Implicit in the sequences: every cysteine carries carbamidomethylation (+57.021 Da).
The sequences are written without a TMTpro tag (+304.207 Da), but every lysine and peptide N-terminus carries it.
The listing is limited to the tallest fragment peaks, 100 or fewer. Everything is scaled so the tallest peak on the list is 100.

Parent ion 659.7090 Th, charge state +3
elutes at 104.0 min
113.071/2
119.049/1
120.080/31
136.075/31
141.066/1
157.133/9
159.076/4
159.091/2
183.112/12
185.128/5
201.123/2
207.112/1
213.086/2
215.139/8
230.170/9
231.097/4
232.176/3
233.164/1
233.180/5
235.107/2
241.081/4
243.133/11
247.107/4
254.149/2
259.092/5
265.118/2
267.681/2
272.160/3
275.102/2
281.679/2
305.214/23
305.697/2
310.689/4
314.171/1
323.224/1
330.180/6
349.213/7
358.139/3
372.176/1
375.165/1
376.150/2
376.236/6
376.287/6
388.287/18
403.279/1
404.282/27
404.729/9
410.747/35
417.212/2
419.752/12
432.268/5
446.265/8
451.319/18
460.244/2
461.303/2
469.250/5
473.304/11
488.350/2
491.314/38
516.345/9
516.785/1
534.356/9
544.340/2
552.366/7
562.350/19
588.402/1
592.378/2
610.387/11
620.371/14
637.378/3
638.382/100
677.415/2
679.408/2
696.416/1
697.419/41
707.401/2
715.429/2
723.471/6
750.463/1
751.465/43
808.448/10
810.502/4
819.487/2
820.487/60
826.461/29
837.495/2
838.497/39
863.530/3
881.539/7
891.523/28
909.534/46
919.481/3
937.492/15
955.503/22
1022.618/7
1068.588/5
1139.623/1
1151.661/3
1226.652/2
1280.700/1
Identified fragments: 451.319 = y1 +K; 534.356 = y2 +T(-18.01); 267.681 = y2^2; 697.419 = y3 +Y; 349.213 = y3^2; 826.461 = y4 +E; 955.503 = y5 +E; 1068.588 = y6 +L; 1139.623 = y7 +A; 1226.652 = y8 +S; 404.282 = b1 +V; 491.314 = b2 +S; 638.382 = b3 +F; 751.465 = b4 +L; 838.497 = b5 +S; 909.534 = b6 +A; 1022.618 = b7 +L; 1151.661 = b8 +E; 1280.700 = b9 +E; 516.345 = y2-H2O; 679.408 = y3-H2O; 808.448 = y4-H2O; 404.729 = y4-H2O^2; 937.492 = y5-H2O; 469.250 = y5-H2O^2; 473.304 = b2-H2O; 620.371 = b3-H2O; 820.487 = b5-H2O; 891.523 = b6-H2O; 376.287 = a1; 610.387 = a3; 723.471 = a4; 810.502 = a5; 881.539 = a6; 141.066 = int(SA-H2O); 157.133 = int(AL-CO); 159.076 = int(SA); 183.112 = int(LS-H2O); 185.128 = int(AL); 201.123 = int(LS); 207.112 = int(SF-CO); 215.139 = int(LE-CO); 231.097 = int(EE-CO); 235.107 = int(SF); 241.081 = int(EE-H2O); 243.133 = int(LE); 247.107 = int(YT(-18.01)); 254.149 = int(LSA-H2O); 259.092 = int(EE); 272.160 = int(LSA); 314.171 = int(ALE); 358.139 = int(EYT(-18.01)-H2O); 372.176 = int(LEE); 376.150 = int(EYT(-18.01)); 120.080 = imm. F; 136.075 = imm. Y; 305.214 = tag ion
Call: VSFLSALEEYT(-18.01)K
Conf.: strong
Precursor error: -3.2 ppm | Explained intensity: 81% | Bond coverage: 11 of 11 | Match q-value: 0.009 | Protein: Apolipoprotein A-I (APOA1, P02647) | Protein positions: 251-262 | Protein's organism: Homo sapiens | Order not shown by the fragments: none

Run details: Source organism: Homo sapiens. The sample was digested using trypsin. The mass spectrometer used was Orbitrap Exploris 480, with HCD as the fragmentation method.